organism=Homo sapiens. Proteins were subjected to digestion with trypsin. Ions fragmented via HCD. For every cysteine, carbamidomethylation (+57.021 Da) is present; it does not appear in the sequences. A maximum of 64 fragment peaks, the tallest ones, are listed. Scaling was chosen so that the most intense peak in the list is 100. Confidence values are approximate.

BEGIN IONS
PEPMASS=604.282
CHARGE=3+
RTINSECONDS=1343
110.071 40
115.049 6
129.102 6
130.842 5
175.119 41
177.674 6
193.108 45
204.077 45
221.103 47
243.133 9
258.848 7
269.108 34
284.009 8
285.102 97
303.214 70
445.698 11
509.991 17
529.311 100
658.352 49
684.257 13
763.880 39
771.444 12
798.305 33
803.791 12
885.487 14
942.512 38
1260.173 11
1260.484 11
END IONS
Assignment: HM[+15.9949]PMGNNAGNLEPEKR
Probability correct: 0.95
Not ruled out: none
PTMs: oxidation on M2 | Elemental formula: C73H119N25O25S2 | Monoisotopic mass: 1809.8250 Da | Share of listed intensity explained: 73% | Protein: Putative uncharacterized protein RPP38-DT (RPP38-DT, Q8N326) | Position in protein: 24-39 | Protein's organism: Homo sapiens | Order not fixed by the main ion series: H1-M2, P3-N6, P13-E14
Peak labels: 175.119 y1, 303.214 y2, 529.311 y4, 658.352 y5, 771.444 y6, 885.487 y7, 942.512 y8, 763.880 y14^2, 285.102 b2, 684.257 b6, 798.305 b7, 221.103 b2-CH4SO, 243.133 internal LE, 110.071 immonium H